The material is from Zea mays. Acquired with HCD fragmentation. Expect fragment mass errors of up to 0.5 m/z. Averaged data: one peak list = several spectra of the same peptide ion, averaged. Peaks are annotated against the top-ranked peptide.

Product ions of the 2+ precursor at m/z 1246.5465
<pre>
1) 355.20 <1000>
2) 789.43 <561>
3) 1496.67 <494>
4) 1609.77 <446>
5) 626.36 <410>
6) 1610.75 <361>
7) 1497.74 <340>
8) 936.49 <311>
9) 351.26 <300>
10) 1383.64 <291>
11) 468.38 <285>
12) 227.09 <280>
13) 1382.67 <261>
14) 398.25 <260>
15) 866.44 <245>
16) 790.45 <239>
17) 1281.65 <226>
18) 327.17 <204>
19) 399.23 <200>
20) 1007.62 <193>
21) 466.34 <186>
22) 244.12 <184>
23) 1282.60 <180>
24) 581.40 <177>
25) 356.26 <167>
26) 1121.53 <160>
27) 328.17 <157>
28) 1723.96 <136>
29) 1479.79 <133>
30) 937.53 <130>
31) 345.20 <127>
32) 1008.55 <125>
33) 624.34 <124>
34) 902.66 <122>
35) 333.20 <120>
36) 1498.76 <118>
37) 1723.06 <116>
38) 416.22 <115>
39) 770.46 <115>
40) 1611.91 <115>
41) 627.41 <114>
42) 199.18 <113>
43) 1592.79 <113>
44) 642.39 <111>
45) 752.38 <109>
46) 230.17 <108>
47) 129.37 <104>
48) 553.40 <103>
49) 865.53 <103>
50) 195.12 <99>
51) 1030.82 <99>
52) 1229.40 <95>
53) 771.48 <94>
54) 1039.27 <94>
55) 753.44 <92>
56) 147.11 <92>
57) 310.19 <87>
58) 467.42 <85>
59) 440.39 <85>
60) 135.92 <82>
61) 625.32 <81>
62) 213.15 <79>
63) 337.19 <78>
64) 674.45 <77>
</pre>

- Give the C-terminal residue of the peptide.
  Lysine (K).

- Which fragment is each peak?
  789.43 y6 | 1496.67 y12 | 1609.77 y13 | 626.36 y5 | 1610.75 y13+i | 1497.74 y12+i | 936.49 y7 | 351.26 y3 | 1382.67 y11 | 398.25 b4-18 | 866.44 b8-17 | 790.45 y6+i | 1281.65 y10 | 327.17 b3-18 | 1007.62 y8 | 466.34 y4 | 1282.60 y10+i | 1121.53 y9 | 937.53 y7+i | 345.20 b3 | 1008.55 y8+i | 624.34 b6-18 | 333.20 y3-18 | 416.22 b4 | 770.46 b7 | 627.41 y5+i | 1592.79 y13-17 | 642.39 b6 | 752.38 b7-18 | 230.17 b2 | 865.53 b8-18 | 1039.27 y17(2+) | 147.11 y1 | 213.15 b2-17

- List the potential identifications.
  QTDAPEQILNTC(cam)NAFYC(cam)DGFK
ID confidence: 0.99
Competing matches: none in contention

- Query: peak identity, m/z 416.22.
  m/z 416.22 = b4; the first 4 residues (QTDA), charge 1+.

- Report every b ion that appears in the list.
  b2, b3, b4, b6 and b7.

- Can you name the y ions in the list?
  y1, y3, y4, y5, y6, y7, y8, y9, y10, y11, y12, y13 and y17.